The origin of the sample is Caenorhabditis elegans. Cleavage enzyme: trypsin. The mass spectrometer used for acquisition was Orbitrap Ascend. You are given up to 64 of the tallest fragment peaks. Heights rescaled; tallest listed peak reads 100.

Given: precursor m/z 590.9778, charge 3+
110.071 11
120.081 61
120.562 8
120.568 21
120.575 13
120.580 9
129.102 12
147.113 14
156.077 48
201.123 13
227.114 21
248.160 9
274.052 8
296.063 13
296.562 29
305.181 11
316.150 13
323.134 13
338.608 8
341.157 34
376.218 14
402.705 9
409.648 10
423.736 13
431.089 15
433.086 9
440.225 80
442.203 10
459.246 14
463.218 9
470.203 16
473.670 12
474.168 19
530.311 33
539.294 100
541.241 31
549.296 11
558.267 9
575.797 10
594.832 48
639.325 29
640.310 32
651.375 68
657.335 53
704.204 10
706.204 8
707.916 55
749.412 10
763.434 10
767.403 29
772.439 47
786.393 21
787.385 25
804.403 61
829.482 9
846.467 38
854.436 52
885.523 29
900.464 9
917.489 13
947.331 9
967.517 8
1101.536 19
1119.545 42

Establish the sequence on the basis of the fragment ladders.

Precursor: m/z 590.9778; charge: 3+; neutral mass: 1769.912 Da.

Stepping through the y ions from the C-terminus, beginning from water plus a proton (19.018):
y1 156.077: +137.059 = H
y2 227.114: +71.037 = A
y3 341.157: +114.043 = N
y4 440.225: +99.068 = V
y5 539.294: +99.069 = V
y7 767.403: +228.109 = maybe D + L/I, or E + V, or M + P; order not shown
y8 854.436: +87.033 = S
y9 967.517: +113.081 = L/I
Mass difference, last y ion to MH+: 803.40 = a gap that this step does not resolve

b series read N-terminus first; origin at a proton (1.007):
b(n) 558.267: +557.260 = a gap that this step does not resolve
b(n) 657.335: +99.068 = V
b(n) 804.403: +147.068 = F
b(n) 917.489: +113.086 = L/I
b(n) 1119.545: +202.056 = maybe D + S; order not shown

Across the two ladders, b 1119.545 to the complement of y 767.403: 115.02 = D
Across the two ladders, b 1119.545 to the complement of y 539.294: 113.09 = L/I

Combined: [gap 557.260]VFLSDLVVNAH. These steps give only the mass of each gap. Any L could be I.

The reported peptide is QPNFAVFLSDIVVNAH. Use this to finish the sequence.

- QPNFA: calculated 557.260, observed 557.260
Calculated mass 1769.910 Da; observed 1769.912 Da.

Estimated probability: 99%
Fragment ions: 110.071 imm H | 120.081 imm F | 156.077 y1 | 201.123 int. LS | 227.114 y2 | 316.150 int. LSD | 323.134 b3-NH3 | 341.157 y3 | 440.225 y4 | 463.218 int. FLSD | 470.203 b4-NH3 | 539.294 y5 | 541.241 b5-NH3 | 558.267 b5 | 639.325 b6-H2O | 640.310 b6-NH3 | 657.335 b6 | 767.403 y7 | 786.393 b7-H2O | 804.403 b7 | 854.436 y8 | 900.464 b8-NH3 | 917.489 b8 | 967.517 y9 | 1101.536 b10-H2O | 1119.545 b10